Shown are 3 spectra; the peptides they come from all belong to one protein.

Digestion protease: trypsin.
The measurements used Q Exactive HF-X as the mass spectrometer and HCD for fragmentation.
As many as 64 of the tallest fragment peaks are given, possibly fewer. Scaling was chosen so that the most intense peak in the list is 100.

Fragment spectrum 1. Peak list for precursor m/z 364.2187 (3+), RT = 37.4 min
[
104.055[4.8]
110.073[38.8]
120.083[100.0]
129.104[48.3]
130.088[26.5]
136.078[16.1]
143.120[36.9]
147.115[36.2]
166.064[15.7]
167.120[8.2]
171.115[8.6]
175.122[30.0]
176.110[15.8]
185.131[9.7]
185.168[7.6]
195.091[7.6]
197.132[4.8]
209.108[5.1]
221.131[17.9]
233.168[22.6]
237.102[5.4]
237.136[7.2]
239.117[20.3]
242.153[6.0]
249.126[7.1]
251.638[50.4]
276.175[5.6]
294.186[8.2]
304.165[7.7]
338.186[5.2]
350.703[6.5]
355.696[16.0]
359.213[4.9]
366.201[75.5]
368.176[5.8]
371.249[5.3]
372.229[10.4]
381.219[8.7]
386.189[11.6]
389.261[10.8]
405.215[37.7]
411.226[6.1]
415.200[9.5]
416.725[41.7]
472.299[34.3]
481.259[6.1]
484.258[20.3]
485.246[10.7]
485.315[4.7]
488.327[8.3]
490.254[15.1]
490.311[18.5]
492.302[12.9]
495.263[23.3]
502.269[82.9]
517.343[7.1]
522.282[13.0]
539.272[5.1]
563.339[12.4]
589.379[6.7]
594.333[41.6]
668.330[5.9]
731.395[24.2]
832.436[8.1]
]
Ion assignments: y1 +R = 175.122, y2 +E = 304.165, y3 +T = 405.215, y4 +P = 502.269, y4++ = 251.638, b2 +KF = 276.175, b3 +I = 389.261, b4 +T = 490.311, b5 +V = 589.379, y4-H2O = 484.258, y4-NH3 = 485.246, b3-H2O = 371.249, b4-H2O = 472.299, F immonium = 120.083
Peptide call: KFITVPTER
Reliability: secure, 99%
Other candidates: none
Probably mixed in: LFTHVNSFK (3+), giving y1 = 147.115, y2 = 294.186, y3 = 381.219, y4 = 495.263, y5 = 594.333, y6 = 731.395

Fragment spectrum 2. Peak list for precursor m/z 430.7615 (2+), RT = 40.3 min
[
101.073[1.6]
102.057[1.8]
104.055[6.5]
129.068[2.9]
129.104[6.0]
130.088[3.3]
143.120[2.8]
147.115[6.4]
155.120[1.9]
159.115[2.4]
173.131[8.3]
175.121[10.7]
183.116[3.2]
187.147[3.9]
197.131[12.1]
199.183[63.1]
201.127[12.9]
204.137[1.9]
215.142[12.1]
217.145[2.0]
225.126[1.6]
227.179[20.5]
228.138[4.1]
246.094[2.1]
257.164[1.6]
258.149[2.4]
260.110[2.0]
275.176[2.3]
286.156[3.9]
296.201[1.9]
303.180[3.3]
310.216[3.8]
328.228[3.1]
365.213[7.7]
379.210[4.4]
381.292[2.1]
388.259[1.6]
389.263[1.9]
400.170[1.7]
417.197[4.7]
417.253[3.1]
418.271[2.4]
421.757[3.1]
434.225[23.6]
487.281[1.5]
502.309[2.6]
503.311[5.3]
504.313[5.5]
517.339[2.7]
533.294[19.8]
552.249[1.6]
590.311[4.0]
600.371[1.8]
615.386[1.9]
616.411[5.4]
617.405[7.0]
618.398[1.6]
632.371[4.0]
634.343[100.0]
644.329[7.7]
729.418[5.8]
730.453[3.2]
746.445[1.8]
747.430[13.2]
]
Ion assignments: y1 +R = 175.121, y2 +Q = 303.180, y3 +M = 434.225, y4 +V = 533.294, y5 +T = 634.343, y6 +L = 747.430, b2 +LL = 227.179, b3 +T = 328.228, y2-NH3 = 286.156, y3-NH3 = 417.197, y6-H2O = 729.418, y6-H2O++ = 365.213, b3-H2O = 310.216, a2 = 199.183, precursor-H2O++ = 421.757, int(TV-CO) = 173.131, int(TV-H2O) = 183.116, int(LT-CO) = 187.147, int(LT-H2O) = 197.131, int(TV) = 201.127, int(LT) = 215.142, int(MQ) = 260.110, Q immonium = 101.073, M immonium = 104.055
Peptide call: LLTVMQR
Reliability: secure, 99%
Other candidates: none
Probably mixed in: MNVVTLGK (2+), giving y1 = 147.115, y2 = 204.137, b2 = 246.094, y4 = 418.271, y5 = 517.339, y6 = 616.411, y7 = 730.453

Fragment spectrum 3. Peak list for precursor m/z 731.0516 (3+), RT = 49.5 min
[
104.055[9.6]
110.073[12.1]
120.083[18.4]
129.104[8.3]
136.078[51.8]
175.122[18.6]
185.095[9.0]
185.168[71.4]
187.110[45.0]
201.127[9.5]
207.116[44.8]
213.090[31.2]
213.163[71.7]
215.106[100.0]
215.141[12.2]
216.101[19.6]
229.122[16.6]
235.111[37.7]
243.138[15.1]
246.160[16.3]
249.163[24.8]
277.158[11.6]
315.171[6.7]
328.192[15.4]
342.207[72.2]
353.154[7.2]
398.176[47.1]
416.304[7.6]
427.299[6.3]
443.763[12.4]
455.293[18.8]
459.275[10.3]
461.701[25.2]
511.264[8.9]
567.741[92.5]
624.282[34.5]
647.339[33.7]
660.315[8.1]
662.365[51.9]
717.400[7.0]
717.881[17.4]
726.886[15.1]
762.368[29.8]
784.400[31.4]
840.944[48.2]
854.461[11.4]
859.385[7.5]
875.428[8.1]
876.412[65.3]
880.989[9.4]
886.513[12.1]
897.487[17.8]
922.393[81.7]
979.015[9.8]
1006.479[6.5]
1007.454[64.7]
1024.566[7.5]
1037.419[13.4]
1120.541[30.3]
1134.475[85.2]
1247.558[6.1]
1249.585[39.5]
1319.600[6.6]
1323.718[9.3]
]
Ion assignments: y1 +R = 175.122, y3 +IK = 416.304, y6 +ADD = 717.400, y7 +H = 854.461, y9 +GL = 1024.566, y12 +PTT = 1323.718, y12++ = 662.365, y13++ +E = 726.886, y14++ +D = 784.400, y15++ +L = 840.944, y16++ +I = 897.487, y17++ +Y = 979.015, b2 +SF = 235.111, b3 +Y = 398.176, b4 +I = 511.264, y5-NH3++ = 315.171, y13-H2O++ = 717.881, a2 = 207.116, int(ILD) = 342.207, H immonium = 110.073, F immonium = 120.083, Y immonium = 136.078
Peptide call: SFYILDEPTTGLHADDIKR
Reliability: secure, 99%
Other candidates: none

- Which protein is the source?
  UvrABC system protein A (uvrA, A0A2X0SCH9, Brochothrix thermosphacta).

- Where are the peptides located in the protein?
  KFITVPTER (597-605), SFYILDEPTTGLHADDIKR (851-869), LLTVMQR (870-876).

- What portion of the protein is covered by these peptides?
  Out of 956 residues, 35; that is 4%.